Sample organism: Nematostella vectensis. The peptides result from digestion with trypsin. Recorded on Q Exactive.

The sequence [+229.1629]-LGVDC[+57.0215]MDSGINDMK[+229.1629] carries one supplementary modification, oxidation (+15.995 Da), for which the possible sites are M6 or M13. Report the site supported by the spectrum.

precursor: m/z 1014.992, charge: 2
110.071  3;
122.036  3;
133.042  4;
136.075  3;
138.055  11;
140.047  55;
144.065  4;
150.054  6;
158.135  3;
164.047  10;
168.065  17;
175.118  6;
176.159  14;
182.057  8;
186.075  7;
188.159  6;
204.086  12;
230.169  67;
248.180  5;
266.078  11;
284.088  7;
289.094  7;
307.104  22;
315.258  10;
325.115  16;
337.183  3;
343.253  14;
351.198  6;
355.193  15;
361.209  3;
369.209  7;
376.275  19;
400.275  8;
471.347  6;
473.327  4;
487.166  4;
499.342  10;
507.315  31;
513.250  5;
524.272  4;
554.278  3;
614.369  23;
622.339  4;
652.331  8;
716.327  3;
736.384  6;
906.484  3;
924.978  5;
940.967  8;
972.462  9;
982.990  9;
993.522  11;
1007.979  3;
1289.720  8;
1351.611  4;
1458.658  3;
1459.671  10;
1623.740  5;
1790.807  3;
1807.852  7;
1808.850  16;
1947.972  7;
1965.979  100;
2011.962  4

The modified residue is M6: [+229.1629]-LGVDC[+57.0215]M[+15.9949]DSGINDMK[+229.1629]. There is a fit between y2 at 507.315, y4 at 736.384 and y7 at 993.522 and M6, and none between y2 at 507.315, y4 at 736.384 and y7 at 993.522 and M13.

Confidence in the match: 0.99
Marked peaks: 376.28 is y1, 507.32 is y2, 622.34 is y3, 736.38 is y4, 906.48 is y6, 993.52 is y7, 343.25 is b1, 400.28 is b2, 499.34 is b3, 614.37 is b4, 1351.61 is y10-CH4SO, 972.46 is b7-CH4SO, 315.26 is a1, 471.35 is a3, 982.99 is precursor-CH4SO++, 133.04 is imm(C(cam)), 230.17 is cleaved tag